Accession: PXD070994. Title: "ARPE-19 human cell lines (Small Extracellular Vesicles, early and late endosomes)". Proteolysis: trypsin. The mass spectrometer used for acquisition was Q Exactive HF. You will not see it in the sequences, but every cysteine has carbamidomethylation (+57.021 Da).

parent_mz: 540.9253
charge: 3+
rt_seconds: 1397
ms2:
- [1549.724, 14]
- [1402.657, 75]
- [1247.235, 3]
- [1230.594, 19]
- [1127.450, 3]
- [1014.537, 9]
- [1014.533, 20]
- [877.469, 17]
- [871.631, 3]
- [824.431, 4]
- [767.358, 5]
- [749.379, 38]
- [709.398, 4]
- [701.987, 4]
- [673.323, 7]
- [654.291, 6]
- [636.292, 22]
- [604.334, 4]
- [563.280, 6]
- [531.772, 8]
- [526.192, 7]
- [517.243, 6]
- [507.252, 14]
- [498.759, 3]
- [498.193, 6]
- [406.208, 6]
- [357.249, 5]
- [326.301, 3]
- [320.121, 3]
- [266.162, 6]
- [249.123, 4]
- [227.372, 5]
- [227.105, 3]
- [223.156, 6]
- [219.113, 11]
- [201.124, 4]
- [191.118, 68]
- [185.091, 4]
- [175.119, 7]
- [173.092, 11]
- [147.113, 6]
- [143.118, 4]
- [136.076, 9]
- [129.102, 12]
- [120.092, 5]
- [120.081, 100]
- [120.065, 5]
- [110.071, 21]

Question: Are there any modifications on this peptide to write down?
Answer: No reportable modification.

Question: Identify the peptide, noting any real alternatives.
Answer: AFGDSEHKLETSSGR
Certainty: 99%

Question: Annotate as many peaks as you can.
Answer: [(110.071, "H immonium"), (120.081, "F immonium"), (175.119, "y(1)"), (191.118, "a(2)"), (219.113, "b(2)"), (266.162, "HK internal"), (406.208, "y(4)"), (507.252, "y(5)"), (517.243, "y(14)^3+"), (636.292, "y(6)"), (673.323, "y(12)^2+"), (749.379, "y(7)"), (877.469, "y(8)"), (1014.533, "y(9)"), (1402.657, "y(13)"), (1549.724, "y(14)")]